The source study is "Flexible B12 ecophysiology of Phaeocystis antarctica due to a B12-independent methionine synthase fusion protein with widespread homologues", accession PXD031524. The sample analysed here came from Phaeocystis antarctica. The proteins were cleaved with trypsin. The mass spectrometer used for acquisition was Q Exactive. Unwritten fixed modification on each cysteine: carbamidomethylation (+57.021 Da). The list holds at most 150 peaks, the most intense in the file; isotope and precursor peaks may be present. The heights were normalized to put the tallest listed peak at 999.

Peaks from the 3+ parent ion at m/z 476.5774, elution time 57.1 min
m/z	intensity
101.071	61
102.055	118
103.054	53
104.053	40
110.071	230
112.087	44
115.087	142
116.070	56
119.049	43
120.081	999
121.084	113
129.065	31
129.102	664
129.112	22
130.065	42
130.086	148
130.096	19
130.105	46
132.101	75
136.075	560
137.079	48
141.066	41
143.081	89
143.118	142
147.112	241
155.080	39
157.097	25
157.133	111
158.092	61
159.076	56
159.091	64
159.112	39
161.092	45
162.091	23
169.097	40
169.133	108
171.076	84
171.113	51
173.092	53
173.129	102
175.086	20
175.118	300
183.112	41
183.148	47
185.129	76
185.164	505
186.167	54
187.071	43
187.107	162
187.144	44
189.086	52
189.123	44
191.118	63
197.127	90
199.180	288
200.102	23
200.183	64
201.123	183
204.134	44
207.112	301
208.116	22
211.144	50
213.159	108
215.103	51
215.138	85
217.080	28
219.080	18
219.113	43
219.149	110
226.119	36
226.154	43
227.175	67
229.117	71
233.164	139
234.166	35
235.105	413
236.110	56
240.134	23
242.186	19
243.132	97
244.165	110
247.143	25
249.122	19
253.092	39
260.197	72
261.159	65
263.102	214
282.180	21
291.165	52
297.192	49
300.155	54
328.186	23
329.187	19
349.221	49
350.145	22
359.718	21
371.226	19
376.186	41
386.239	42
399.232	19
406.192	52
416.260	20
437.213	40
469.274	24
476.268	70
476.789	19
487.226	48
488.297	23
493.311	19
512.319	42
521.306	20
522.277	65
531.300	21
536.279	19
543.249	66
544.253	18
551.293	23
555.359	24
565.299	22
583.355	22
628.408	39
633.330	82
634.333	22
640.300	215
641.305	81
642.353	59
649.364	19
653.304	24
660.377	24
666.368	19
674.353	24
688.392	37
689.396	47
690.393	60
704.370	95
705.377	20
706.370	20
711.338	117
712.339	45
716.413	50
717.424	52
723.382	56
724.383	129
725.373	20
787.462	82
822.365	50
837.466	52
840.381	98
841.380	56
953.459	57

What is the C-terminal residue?
K, that is, lysine.

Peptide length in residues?
It contains 13 residues.

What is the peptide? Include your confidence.
LVDFLEAPHDSGK
Conf.: high, 99%

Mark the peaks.
102.055 imm. E
110.071 imm. H
120.081 imm. F
121.084 imm. F M+1
129.102 y1-H2O
130.086 y1-NH3
147.112 y1
185.164 a2
186.167 a2 M+1
187.107 y2-NH3
204.134 y2
213.159 b2
291.165 y3
328.186 b3
350.145 PHD internal
376.186 DFL internal
406.192 y4
543.249 y5
544.253 y5 M+1
640.300 y6
641.305 y6 M+1
711.338 y7
712.339 y7 M+1
822.365 y8-H2O
840.381 y8
841.380 y8 M+1
953.459 y9